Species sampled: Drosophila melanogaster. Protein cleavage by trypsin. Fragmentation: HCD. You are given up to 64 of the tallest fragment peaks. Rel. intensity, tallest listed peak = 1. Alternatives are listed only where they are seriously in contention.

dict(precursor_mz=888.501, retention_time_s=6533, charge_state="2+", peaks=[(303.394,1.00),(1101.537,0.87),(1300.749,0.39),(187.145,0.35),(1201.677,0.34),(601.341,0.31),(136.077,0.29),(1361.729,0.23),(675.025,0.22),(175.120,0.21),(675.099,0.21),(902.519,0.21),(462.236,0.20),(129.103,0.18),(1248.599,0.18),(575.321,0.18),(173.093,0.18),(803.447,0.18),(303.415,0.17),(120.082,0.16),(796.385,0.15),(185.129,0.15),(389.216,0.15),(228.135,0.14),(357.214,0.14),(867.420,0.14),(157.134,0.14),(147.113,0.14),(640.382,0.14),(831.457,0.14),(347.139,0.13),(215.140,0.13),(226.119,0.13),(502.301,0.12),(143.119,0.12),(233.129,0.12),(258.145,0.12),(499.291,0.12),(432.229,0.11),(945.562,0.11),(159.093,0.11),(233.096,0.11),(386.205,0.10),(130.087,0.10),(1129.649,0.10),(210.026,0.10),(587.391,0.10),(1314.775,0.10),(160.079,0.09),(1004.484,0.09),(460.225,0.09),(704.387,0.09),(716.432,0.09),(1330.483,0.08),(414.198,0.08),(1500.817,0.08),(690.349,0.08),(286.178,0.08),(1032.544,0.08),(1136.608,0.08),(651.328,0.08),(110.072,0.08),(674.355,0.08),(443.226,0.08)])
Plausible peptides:
#1 RTPLATPHVLDIWEK (prob. 90%)
Modified residues: none
Formula: C82H130N22O22
Calculated monoisotopic mass: 1774.9730 Da
Intensity explained: 21%
Backbone bonds with an ion: 6 of 14
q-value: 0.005
Observed mass: 1774.987 Da
Order taken from the database: R1-T6, P7-L10
Marked peaks: 147.113 = y1, 462.236 = y3, 575.321 = y4, 690.349 = y5, 1136.608 = y9, 640.382 = b6, 1201.677 = b11, 601.341 = b11++, 1314.775 = b12, 1500.817 = b13, 129.103 = y1-H2O, 130.087 = y1-NH3, 258.145 = y2-H2O, 110.072 = immonium H, 159.093 = immonium W